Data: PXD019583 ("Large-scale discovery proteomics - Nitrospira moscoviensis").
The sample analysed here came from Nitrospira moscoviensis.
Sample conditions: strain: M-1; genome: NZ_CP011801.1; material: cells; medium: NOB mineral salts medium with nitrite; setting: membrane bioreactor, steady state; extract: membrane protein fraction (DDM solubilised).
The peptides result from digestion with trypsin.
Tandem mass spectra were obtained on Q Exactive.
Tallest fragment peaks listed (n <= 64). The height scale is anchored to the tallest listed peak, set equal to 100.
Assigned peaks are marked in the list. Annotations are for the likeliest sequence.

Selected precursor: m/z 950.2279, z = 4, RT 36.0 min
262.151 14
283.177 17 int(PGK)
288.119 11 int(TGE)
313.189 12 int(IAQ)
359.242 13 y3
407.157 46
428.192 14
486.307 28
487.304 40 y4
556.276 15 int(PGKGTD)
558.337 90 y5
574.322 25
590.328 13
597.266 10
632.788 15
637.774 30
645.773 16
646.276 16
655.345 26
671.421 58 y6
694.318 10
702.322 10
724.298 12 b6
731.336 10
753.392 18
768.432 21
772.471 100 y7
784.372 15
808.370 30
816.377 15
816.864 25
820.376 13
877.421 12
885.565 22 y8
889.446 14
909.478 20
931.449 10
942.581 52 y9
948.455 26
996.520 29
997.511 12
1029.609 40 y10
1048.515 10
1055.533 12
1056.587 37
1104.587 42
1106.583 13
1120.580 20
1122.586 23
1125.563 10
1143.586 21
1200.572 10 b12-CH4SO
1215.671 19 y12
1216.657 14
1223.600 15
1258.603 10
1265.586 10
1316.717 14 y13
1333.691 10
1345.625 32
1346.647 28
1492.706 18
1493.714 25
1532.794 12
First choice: ISDNM(ox)FLGANNAFSSEPGKGTDVLTGESGLTIAQIAR
Match confidence: 0.90
Lower-ranked matches: nothing close
Theoretical neutral mass: 3796.8578 Da
Error: +6.5 ppm
From protein: Aconitate hydratase A (acnA, A0A0K2G845)
Protein positions: 584-620
Organism: Nitrospira moscoviensis